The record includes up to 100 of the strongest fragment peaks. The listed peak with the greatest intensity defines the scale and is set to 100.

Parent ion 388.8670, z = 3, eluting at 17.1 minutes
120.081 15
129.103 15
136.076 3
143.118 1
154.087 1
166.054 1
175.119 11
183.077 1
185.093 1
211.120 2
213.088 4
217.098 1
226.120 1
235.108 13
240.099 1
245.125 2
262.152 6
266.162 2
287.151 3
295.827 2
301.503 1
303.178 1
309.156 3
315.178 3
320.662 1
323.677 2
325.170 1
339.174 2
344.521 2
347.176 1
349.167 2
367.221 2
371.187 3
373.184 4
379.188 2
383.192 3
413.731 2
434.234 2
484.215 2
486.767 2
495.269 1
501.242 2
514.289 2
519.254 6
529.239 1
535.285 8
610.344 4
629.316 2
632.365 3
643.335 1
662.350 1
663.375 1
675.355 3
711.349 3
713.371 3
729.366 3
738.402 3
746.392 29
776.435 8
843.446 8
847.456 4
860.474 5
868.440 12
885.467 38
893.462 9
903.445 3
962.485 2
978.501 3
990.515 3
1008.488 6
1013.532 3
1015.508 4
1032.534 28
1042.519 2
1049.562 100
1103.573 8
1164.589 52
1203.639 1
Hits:
1. DFRAREQSR | 0.99
PTMs: none
Calculated mass: 1163.5796 Da
Precursor error: -0.3 ppm
Explained intensity: 64%
Protein match: RNA-binding protein 6 (RBM6, P78332)
Taxon: Homo sapiens
Neutral mass: 1163.579 Da
Assigned peaks: 175.119 = y1, 262.152 = y2, 519.254 = y4, 675.355 = y5, 746.392 = y6, 301.503 = y7^3+, 1049.562 = y8, 323.677 = b5^2+, 903.445 = b7, 245.125 = y2-NH3, 373.184 = y3-NH3, 501.242 = y4-H2O, 729.366 = y6-NH3, 885.467 = y7-NH3, 1032.534 = y8-NH3, 629.316 = b5-NH3, 379.188 = b6-H2O^2+, 235.108 = a2, 383.192 = precursor-NH3^3+, 1164.589 = precursor, 120.081 = imm F

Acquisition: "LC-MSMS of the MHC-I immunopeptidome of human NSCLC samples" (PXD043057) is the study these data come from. Taxon: Homo sapiens. Protease treatment was omitted before the peptides were measured. The instrument in this experiment was orbitrap.